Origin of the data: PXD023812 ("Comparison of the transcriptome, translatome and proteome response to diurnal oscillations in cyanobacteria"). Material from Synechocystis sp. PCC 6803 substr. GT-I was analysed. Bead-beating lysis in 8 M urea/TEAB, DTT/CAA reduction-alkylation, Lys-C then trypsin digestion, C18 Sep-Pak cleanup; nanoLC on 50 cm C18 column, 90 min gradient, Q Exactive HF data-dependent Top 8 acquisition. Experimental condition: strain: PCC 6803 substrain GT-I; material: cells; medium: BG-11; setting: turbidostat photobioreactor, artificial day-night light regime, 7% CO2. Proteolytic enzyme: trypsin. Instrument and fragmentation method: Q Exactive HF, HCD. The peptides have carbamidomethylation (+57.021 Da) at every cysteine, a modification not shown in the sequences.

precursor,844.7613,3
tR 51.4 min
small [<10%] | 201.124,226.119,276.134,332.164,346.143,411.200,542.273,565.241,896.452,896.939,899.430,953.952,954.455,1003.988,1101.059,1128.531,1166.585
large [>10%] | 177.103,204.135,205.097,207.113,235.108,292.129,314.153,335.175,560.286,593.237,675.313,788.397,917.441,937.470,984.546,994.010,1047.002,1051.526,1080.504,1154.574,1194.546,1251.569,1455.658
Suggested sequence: VTMVDLPLGATEDRVCGTIDIEK (toss-up)
Measured neutral mass: 2531.262 Da
Fragment assignments: 937.470 y17++, 917.441 y8-H2O, 1051.526 y19++, 314.153 b3-H2O, 994.010 y18++, 201.124 b2, 346.143 int MVD, 1101.059 y20++, 332.164 b3, 899.430 b17-NH3++, 1166.585 y21++
Likely co-fragmented peptide: SFGFGNYELDPQMGK/2 at m/z 845.38, with 204.135 y2, 235.108 b2, 292.129 b3, 335.175 y3, 560.286 y5, 675.313 y6, 788.397 y7, 1080.504 y9, 1194.546 y10, 1251.569 y11, 1455.658 y13